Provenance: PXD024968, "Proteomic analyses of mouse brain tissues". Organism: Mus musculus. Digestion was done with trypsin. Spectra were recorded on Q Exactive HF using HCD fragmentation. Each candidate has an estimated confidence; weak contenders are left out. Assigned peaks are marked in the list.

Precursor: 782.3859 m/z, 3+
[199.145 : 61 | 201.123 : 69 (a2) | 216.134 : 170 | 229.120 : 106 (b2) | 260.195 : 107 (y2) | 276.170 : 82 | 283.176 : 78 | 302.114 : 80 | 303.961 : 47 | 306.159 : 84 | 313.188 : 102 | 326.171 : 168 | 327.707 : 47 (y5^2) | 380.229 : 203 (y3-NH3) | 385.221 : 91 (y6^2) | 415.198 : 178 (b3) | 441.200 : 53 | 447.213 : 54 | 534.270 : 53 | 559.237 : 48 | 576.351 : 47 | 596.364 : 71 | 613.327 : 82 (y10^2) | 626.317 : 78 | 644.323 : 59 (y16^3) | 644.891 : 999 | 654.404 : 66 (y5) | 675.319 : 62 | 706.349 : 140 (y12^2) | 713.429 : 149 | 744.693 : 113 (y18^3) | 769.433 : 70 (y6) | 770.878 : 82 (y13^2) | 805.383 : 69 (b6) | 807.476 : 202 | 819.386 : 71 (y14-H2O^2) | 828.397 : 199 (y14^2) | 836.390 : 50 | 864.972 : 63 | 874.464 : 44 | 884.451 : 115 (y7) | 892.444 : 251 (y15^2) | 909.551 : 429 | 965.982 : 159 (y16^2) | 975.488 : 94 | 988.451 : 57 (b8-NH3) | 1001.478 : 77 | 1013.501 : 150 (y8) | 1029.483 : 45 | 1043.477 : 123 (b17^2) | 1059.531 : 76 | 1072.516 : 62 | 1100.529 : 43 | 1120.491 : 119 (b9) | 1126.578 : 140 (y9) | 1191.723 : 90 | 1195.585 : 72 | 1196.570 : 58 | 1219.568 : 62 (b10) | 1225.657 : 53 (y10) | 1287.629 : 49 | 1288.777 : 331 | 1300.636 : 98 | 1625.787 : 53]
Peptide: IDWFKDEADVLEDDRTHIK
Confidence: 0.99
Next best: none in contention
Mods: none
Monoisotopic mass: 2344.1335 Da
Bond coverage: 14 of 18
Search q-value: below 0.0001
From protein: Titin (Ttn, A2ASS6)
Protein positions: 18639-18657
Measured neutral mass: 2344.136 Da
Order taken from the database: A8-D9, R15-H17, I18-K19